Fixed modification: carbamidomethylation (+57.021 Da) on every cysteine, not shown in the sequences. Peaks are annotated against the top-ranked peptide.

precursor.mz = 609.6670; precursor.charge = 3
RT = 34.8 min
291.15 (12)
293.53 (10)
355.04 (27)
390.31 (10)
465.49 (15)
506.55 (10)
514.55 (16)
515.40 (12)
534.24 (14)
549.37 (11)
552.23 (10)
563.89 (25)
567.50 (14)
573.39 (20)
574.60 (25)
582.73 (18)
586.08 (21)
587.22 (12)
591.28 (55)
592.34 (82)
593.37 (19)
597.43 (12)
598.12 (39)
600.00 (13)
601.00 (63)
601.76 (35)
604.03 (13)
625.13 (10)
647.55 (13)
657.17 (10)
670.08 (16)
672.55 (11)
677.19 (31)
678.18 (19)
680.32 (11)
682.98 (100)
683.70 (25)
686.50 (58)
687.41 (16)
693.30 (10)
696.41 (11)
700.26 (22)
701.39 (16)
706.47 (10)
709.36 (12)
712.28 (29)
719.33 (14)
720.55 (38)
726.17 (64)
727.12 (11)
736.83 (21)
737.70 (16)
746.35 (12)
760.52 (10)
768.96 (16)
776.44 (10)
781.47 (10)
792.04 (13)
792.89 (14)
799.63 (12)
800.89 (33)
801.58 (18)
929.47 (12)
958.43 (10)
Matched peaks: y3 at 291.15, y4 at 390.31, y9 at 929.47, y9++ at 465.49, y16++ at 800.89, b7 at 700.26, b11++ at 563.89, b13++ at 670.08, b14++ at 719.33, b15++ at 768.96, b8-H2O at 781.47
What it could be:
#1 LITSVADVVNNDPVVGSK - firm
PTMs: none; Chemical formula: C79H135N21O28; Intensity explained: 13%; Bond coverage: 7 of 17; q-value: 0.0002; Measured neutral mass: 1825.979 Da; Order not fixed by the main ion series: T3-D7, D12-P13, G16-K18

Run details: Source species: Equus caballus. The digestion used trypsin. MS instrument: Orbitrap Fusion. The fragment scans are low resolution (about ±0.5 m/z).